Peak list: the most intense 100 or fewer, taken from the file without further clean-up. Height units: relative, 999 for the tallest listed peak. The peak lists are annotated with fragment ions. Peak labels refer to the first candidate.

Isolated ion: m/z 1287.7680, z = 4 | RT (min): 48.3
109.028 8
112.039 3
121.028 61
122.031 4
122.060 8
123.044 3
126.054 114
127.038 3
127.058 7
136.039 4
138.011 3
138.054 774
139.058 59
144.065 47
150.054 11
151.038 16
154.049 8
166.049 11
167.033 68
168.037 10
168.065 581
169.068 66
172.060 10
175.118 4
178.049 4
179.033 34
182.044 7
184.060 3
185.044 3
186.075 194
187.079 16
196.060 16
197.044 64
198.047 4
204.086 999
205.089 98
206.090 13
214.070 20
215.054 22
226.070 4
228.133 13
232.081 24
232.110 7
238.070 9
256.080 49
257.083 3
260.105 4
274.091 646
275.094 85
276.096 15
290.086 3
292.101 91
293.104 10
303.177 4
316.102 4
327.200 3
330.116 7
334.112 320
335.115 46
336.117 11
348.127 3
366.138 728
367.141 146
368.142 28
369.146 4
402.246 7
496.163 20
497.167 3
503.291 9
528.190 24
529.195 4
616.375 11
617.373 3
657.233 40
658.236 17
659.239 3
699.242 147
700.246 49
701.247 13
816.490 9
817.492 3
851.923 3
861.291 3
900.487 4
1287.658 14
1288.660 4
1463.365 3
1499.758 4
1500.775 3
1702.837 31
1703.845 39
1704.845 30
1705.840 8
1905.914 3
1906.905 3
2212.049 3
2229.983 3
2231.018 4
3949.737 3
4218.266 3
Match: none found
Observed mass: 5147.043 Da

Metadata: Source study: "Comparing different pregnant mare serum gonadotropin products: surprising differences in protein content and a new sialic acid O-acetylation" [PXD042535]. The sample originates from Equus caballus. Proteins were proteolysed with trypsin. The experiment used Q Exactive as its mass spectrometer.